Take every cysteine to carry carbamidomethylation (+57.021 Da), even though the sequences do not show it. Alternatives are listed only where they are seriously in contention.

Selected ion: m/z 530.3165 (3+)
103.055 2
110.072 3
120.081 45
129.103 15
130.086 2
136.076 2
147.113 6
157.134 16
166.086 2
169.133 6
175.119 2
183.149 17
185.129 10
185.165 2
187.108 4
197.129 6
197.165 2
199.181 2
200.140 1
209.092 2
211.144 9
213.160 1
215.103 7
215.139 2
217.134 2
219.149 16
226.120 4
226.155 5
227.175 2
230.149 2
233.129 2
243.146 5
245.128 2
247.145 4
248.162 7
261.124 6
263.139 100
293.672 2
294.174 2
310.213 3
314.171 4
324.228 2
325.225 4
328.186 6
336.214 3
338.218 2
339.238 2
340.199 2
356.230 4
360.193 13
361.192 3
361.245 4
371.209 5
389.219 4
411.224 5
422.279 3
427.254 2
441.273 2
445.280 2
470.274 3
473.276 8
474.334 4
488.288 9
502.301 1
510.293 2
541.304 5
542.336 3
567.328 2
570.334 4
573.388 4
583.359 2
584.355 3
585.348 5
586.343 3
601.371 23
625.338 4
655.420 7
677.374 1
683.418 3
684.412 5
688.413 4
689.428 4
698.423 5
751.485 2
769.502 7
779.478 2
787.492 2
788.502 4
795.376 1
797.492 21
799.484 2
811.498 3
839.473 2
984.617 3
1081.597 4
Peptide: AILPILETLHNQVK
Confidence in the match: 90%
Chemical formula: C73H125N19O20 | Calculated mass: 1587.9348 Da | Error: -4.5 ppm | Explained intensity: 15% | Source protein: Dynactin subunit (NCU16400, V5IQ39) | Protein positions: 256-269 | Protein's organism: Neurospora crassa | Measured neutral mass: 1587.928 Da | Stretches of unproven order: A1-I2, L3-I5, L6-E7, T8-L9, N11-V13
Fragment ions: y1 +K (147.113); y4 +NQV (488.288); y5 +H (625.338); y7 +TL (839.473); y9 +LE (1081.597); y9(2+) (541.304); b2 +AI (185.129); y1-18 (129.103); y1-17 (130.086); y3-18 (356.230); y4-18 (470.274); b10-18(2+) (542.336); a2 (157.134); Imm-H (110.072)

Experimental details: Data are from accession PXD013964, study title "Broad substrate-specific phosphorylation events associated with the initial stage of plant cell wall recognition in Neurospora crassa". This one is from Neurospora crassa. Sample conditions: strain: FGSC 2489; genotype: wild type; medium: Vogel's salts, pre-grown on 2% sucrose; treatment: D-galacturonic acid + L-rhamnose; dose: 1 mM each; time: 2 minute. Proteolysis was carried out with trypsin. Source instrument: Q Exactive.